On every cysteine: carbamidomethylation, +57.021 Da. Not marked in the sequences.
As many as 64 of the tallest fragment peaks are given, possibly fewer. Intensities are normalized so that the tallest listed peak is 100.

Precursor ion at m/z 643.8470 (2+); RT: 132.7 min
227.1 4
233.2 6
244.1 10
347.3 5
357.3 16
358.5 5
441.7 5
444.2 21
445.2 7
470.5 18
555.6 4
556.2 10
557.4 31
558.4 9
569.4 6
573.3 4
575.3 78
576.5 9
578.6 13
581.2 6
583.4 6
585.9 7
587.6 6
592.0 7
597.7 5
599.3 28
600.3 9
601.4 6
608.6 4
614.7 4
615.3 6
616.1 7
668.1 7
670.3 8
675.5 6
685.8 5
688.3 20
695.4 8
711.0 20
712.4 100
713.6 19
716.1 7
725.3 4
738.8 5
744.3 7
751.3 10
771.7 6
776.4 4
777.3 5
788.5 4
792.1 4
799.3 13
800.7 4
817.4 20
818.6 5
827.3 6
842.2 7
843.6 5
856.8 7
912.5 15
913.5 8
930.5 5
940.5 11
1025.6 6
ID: DQIIEIDLNTL (99%)
Modified residues: none
Theoretical neutral mass: 1285.6765 Da
Explained intensity: 59%
Taxon: Schizosaccharomyces pombe
Measured neutral mass: 1285.679 Da
Cleavage: one end was not made by the enzyme
Peak identities: 227.1 is b2-17 | 233.2 is y2 | 244.1 is b2 | 347.3 is y3 | 357.3 is b3 | 470.5 is b4 | 557.4 is y5-18 | 558.4 is y5-18 13C | 575.3 is y5 | 576.5 is y5 13C | 581.2 is b5-18 | 599.3 is b5 | 600.3 is b5 13C | 670.3 is y6-18 | 688.3 is y6 | 695.4 is b6-17 | 712.4 is b6 | 817.4 is y7 | 818.6 is y7 13C | 912.5 is y8-18 or a8 | 930.5 is y8 | 940.5 is b8 | 1025.6 is y9-18

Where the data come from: Sample source (organism): Schizosaccharomyces pombe OY26. Conditions of this sample: strain: oy26; material: whole cell lysate; extract: in-gel digest with AspN. Protease for the digest: Asp-N. For these measurements the instrument was LTQ Orbitrap Elite and fragmentation was done by CID. Fragment m/z values are accurate only to about 0.5.